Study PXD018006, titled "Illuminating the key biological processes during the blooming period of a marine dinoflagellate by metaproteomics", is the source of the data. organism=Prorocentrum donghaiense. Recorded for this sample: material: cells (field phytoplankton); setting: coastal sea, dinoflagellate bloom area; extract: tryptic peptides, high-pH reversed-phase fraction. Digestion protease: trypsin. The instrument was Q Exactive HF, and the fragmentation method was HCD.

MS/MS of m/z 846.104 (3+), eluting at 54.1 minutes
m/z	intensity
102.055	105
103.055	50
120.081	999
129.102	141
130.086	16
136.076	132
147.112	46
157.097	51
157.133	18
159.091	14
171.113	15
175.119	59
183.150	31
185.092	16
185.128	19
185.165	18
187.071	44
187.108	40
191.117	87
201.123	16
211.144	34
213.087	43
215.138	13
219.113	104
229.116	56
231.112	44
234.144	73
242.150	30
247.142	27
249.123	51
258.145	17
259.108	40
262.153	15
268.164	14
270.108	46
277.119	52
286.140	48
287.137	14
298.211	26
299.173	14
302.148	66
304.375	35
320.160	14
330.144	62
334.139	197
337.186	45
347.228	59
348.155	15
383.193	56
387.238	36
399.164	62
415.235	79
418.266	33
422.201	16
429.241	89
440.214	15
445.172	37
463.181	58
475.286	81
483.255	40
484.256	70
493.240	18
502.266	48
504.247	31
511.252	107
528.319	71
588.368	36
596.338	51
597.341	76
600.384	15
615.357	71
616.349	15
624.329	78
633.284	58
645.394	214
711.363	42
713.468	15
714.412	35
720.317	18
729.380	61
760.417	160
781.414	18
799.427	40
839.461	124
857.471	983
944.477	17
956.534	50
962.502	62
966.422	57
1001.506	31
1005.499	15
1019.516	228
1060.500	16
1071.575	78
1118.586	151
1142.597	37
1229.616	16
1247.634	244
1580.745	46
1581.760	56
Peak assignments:
y(1)	147.112
y(2)	234.144
y(3)	347.228
y(4)	418.266
y(5)	475.286
y(6)	588.368
y(7)	645.394
y(8)	760.417
y(9)	857.471
y(9)(2+)	429.241
y(10)	956.534
y(11)	1071.575
y(12)	1142.597
b(2)	211.144
b(3)	268.164
b(4)	415.235
b(5)	528.319
b(6)	615.357
b(8)	799.427
b(9)	962.502
b(10)	1019.516
b(11)	1118.586
b(12)	1247.634
b(15)	1580.745
y(1)-18	129.102
y(1)-17	130.086
y(4)-17(2+)	201.123
y(9)-18	839.461
b(6)-18	597.341
b(8)-18	781.414
b(9)-18	944.477
b(10)-18	1001.506
b(12)-18	1229.616
a(2)	183.150
a(4)	387.238
int(GV)	157.097
int(AL-28)	157.133
int(GL)	171.113
int(SP)	185.092
int(AL)	185.128
int(AD)	187.071
int(FA-28)	191.117
int(PN[Deamidated])	213.087
int(FA)	219.113
int(VE)	229.116
int(LGA)	242.150
int(EF-28)	249.123
int(EF-18)	259.108
int(PN[Deamidated]G)	270.108
int(EF)	277.119
int(GVE)	286.140
int(GLGA)	299.173
int(PGF)	302.148
int(YGV)	320.160
int(PSY-18)	330.144
int(FAD)	334.139
int(PSY)	348.155
int(ADVP)	383.193
int(PN[Deamidated]GLG)	440.214
int(EFAD)	463.181
int(PGFLS)	502.266
int(PSYGV)	504.247
int(PN[Deamidated]GLGA)	511.252
int(PSYGVE)	633.284
immonium E	102.055
immonium F	120.081
immonium Y	136.076
b(15) iso1	1581.760
Plausible peptides:
* LPGFLSPSYGVEFADVPN[Deamidated]GLGALSK, probability 0.98
Elemental formula: C118H178N26O36; Explained intensity: 85%; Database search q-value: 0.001; Source protein: Chlorophyll a-chlorophyll c2-peridinin-protein (acpPC, A0A2U8YM03); Position in protein: 206-230; Neutral mass: 2535.290 Da; Residues whose order the peaks leave open: L1-P2, P7-S8